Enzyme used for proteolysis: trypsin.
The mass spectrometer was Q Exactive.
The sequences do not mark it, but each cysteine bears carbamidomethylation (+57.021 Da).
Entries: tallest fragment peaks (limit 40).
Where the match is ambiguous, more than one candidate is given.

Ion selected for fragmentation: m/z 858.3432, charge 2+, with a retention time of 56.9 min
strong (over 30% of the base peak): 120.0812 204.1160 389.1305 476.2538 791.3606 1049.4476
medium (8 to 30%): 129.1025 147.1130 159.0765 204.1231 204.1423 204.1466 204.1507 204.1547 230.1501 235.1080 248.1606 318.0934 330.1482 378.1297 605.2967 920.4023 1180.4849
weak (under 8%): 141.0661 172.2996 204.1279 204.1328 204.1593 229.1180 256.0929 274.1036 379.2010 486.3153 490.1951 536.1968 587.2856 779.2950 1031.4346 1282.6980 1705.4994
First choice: ASDDFMEEGEEPMTK 0.99
Mods: none
Elemental formula: C70H106N16O30S2
Theoretical neutral mass: 1714.6702 Da
Precursor mass error: +0.9 ppm
Share of listed intensity explained: 72%
Bonds covered: 12 of 14
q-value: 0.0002
Neutral mass: 1714.672 Da
Stretches of unproven order: A1-S2, G9-E10
Peaks accounted for: 476.2538 (y4), 791.3606 (y7), 1049.4476 (y9), 120.0812 (immonium F), 389.1305 (b4), 1180.4849 (y10), 159.0765 (b2), 248.1606 (y2), 920.4023 (y8), 318.0934 (int(SDD)), 605.2967 (y5), 147.1130 (y1), 330.1482 (int(PMT)), 378.1297 (int(DDF)), 230.1501 (y2-H2O), 129.1025 (y1-H2O), 141.0661 (b2-H2O), 256.0929 (b3-H2O), 379.2010 (y3), 1031.4346 (y9-H2O), 587.2856 (y5-H2O), 274.1036 (b3), 536.1968 (b5)